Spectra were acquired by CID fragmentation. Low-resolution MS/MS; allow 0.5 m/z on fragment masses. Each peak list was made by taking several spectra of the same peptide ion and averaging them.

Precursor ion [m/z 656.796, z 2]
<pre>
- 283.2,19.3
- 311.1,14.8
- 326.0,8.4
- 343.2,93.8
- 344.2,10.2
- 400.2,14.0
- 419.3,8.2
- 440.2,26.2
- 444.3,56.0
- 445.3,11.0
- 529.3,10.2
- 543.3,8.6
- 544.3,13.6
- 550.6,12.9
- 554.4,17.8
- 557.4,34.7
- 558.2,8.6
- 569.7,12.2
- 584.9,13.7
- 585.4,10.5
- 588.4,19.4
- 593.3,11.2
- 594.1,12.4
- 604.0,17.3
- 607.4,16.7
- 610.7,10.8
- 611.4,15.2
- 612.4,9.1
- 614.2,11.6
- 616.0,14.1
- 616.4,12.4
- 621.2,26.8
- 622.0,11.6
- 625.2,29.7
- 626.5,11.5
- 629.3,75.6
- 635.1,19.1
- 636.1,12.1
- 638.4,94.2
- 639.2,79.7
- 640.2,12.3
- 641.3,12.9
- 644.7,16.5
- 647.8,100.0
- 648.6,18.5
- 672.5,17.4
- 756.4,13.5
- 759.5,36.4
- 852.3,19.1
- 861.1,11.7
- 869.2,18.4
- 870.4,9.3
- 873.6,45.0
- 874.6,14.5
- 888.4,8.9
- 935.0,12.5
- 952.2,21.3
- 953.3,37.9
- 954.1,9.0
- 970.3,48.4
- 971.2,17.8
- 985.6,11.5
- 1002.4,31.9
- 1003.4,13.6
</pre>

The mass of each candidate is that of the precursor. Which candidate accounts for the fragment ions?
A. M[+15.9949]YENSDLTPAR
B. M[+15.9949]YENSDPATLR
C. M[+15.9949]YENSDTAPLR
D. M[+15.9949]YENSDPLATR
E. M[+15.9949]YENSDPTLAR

Candidate A. Number of matched b and y ions: 14 for A, 10 for B, 10 for C, 10 for D and 11 for E.

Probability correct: 0.99
Peak annotations: {"647.8": "p-H2O++", "343.2": "y(3)", "444.3": "y(4)", "970.3": "b(8)", "873.6": "y(8)", "759.5": "y(7)", "557.4": "y(5)", "1002.4": "y(9)", "440.2": "b(3)", "283.2": "a(2)", "852.3": "b(7)-NH3", "869.2": "b(7)", "554.4": "b(4)", "971.2": "b(8) isotope", "672.5": "y(6)", "311.1": "b(2)", "874.6": "y(8) isotope", "1003.4": "y(9) isotope", "756.4": "b(6)", "641.3": "b(5)", "445.3": "y(4) isotope"}